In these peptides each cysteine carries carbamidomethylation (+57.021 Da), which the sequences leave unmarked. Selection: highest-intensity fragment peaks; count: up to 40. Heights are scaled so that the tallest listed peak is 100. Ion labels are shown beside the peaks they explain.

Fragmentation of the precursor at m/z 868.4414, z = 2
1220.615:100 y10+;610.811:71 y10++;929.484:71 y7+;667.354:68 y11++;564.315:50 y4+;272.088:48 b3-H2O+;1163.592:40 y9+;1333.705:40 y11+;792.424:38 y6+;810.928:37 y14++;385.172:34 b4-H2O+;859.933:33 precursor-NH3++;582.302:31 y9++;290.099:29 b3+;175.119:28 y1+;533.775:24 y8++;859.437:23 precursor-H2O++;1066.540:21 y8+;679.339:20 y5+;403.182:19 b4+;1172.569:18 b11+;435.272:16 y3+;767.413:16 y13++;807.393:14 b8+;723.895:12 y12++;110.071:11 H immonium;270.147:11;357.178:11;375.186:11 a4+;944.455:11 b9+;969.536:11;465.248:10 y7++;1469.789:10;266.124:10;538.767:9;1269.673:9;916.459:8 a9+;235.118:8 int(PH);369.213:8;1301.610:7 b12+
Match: DSSILGPHHLDEFIR - near certain
Chemical formula: C77H118N22O24; Calculated mass: 1734.8689 Da; Precursor error: -0.4 ppm

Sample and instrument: Sample conditions: run type: standard. Fragment ions were generated by HCD. The peptides are synthetic standards.